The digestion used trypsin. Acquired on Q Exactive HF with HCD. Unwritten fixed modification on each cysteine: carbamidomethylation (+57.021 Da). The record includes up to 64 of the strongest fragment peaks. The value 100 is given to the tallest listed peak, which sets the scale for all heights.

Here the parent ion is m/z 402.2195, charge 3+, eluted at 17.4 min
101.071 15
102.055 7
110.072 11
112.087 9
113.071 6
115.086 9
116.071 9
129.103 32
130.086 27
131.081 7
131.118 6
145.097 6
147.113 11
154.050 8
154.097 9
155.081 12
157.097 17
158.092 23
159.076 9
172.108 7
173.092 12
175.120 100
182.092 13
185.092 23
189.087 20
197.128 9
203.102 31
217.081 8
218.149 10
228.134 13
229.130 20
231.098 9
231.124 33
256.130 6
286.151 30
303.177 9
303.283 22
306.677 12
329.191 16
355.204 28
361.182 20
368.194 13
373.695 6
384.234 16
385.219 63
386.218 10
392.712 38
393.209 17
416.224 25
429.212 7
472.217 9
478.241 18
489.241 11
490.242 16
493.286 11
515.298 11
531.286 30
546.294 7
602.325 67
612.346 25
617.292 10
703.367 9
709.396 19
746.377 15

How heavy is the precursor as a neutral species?
It is 1203.637 Da, since (m/z − 1.00728) × 3 gives that value.

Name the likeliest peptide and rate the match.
{"TEKHPPVSPGR": 0.99}

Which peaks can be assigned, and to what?
175.12 y1 +R | 329.19 y3 +PG | 416.22 y4 +S | 515.30 y5 +V | 612.35 y6 +P | 306.68 y6^2 | 709.40 y7 +P | 355.20 y7^2 | 231.10 b2 +TE | 158.09 y1-NH3 | 478.24 b4-H2O | 386.22 b7-H2O^2 | 203.10 a2 | 102.06 immonium E | 110.07 immonium H | 112.09 immonium R-NH3

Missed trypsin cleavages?
1: after K3.

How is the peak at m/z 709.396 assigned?
The ion y7 accounts for m/z 709.396: the last 7 residues (PPVSPGR), charge 1+.

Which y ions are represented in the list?
y1, y3, y4, y5, y6 and y7.